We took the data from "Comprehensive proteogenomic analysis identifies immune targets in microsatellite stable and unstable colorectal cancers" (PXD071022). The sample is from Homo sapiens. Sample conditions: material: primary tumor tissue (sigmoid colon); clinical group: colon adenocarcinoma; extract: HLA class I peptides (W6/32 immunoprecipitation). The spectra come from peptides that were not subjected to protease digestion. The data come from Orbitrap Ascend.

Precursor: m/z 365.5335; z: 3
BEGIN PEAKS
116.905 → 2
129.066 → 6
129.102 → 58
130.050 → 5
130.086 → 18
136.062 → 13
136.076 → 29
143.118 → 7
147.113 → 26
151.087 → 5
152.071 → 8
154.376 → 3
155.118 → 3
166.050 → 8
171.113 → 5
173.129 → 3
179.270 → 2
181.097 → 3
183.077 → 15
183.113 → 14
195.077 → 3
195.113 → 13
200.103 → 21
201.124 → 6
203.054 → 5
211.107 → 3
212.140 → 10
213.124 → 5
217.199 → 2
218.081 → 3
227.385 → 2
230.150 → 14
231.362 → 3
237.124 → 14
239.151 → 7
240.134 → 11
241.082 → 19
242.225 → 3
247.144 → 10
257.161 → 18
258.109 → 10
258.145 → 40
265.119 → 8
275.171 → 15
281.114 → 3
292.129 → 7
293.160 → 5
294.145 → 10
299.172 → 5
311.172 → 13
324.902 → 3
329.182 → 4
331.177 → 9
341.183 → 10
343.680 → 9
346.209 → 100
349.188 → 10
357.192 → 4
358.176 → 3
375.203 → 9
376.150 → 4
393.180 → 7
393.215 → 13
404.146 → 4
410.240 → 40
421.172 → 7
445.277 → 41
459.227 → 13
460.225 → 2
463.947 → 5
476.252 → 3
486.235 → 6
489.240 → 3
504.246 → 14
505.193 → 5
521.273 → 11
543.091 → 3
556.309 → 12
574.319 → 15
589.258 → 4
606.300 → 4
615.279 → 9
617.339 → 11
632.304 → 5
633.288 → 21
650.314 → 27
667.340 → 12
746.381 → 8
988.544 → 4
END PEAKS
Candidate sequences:
- KTYQEVAQK	99%
Mods: none; Formula: C48H79N13O16; Calculated monoisotopic mass: 1093.5768 Da; Precursor error: +1.7 ppm; From protein: Adenosine deaminase 2 (ADA2, Q9NZK5); Taxon: Homo sapiens; Neutral mass: 1093.579 Da
Peak identities:
ion	m/z
y3	346.209
y1-H2O	129.102
y4	445.277
y2-NH3	258.145
imm(Y)	136.076
b5	650.314
y1	147.113
b5-NH3	633.288
int AQ	200.103
y2-H2O	257.161
y1-NH3	130.086
y2	275.171
y5	574.319
int TY-CO	237.124
b4-NH3	504.246
b2	230.150
b3	393.215
y5-H2O	556.309
b4	521.273
int QE	258.109
b2-H2O	212.140
b3-H2O	375.203
int TY	265.119
int VA-CO	143.118
int TYQ	393.180
int YQE	421.172
int YQ	292.129
b2-NH3	213.124
b5-H2O	632.304
int VAQ	299.172
int VA	171.113
y3-NH3	329.182